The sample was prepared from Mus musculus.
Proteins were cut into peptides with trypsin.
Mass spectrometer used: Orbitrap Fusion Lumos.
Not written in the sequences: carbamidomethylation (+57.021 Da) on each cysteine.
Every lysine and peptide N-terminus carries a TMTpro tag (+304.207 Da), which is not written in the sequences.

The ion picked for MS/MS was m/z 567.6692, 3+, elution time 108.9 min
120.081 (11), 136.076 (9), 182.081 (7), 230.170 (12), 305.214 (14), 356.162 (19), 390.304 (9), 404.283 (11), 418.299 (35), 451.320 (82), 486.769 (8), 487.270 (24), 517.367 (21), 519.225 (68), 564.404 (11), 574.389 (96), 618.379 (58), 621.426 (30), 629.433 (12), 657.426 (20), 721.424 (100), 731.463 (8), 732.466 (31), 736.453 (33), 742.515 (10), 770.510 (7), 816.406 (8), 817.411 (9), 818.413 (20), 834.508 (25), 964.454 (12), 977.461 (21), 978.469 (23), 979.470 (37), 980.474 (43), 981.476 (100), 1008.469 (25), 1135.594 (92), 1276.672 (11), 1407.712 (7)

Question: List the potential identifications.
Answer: LVGM(ox)LMDGLK (confidence 99%)

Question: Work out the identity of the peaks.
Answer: tag ion (305.214) | a1+ (390.304) | b1+ (418.299) | y1+ (451.320) | b2+ (517.367) | y2+ (564.404) | b3+ (574.389) | y3+ (621.426) | b4-CH4SO+ (657.426) | b4+ (721.424) | y4+ (736.453) | b5-CH4SO+ (770.510) | b5+ (834.508)